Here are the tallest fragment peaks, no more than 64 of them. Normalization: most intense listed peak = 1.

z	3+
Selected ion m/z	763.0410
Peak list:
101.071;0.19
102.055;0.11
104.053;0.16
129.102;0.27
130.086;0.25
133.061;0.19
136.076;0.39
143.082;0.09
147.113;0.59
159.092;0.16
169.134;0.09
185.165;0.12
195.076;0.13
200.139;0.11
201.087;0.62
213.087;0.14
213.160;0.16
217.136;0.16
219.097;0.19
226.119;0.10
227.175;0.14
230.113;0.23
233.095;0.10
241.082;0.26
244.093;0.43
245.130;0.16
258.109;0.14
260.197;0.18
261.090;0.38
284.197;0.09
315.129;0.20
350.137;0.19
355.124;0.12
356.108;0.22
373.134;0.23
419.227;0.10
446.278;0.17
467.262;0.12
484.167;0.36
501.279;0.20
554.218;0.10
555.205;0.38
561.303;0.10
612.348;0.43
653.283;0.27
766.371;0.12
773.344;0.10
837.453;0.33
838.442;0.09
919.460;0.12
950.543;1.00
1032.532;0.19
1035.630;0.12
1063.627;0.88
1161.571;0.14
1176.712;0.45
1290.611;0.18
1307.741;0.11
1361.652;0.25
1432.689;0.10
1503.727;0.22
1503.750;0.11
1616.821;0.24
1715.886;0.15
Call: QEDQAVIAAAEELDKDDWLK (99%)
Elemental formula: C99H155N25O37 | Calculated mass: 2286.1016 Da | Matched intensity: 44% | Cleavages seen: 15 of 19 | From protein: Isochorismate synthase MenF (menF, P23973) | Taxon: Bacillus subtilis | Precursor neutral mass: 2286.101 Da | Order taken from the database: Q1-E2, Q4-A5, D14-D16
Explained peaks:
mz,ion
147.113,y1
260.197,y2
446.278,y3
561.303,y4
919.460,y7
1032.532,y8
1161.571,y9
1290.611,y10
1361.652,y11
1432.689,y12
1503.727,y13
1616.821,y14
1715.886,y15
258.109,b2
373.134,b3
129.102,y1-18
130.086,y1-17
241.082,b2-17
355.124,b3-18
356.108,b3-17
484.167,b4-17
554.218,b5-18
555.205,b5-17
653.283,b6-18
766.371,b7-18
101.071,a1
230.113,a2
284.197,internal AVI
315.129,internal DQA
102.055,imm E
159.092,imm W

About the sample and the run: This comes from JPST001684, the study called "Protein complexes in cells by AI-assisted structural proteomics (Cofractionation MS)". Sample origin: Bacillus subtilis subsp. subtilis str. 168. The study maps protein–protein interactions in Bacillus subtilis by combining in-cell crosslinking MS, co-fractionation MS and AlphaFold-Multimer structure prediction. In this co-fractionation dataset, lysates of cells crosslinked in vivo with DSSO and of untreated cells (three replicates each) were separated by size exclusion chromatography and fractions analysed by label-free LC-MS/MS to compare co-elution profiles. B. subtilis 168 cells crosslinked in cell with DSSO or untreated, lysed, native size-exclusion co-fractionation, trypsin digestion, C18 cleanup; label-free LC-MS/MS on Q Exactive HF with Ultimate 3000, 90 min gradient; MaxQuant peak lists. Experimental condition: strain: 168. Protein digestion was performed with trypsin.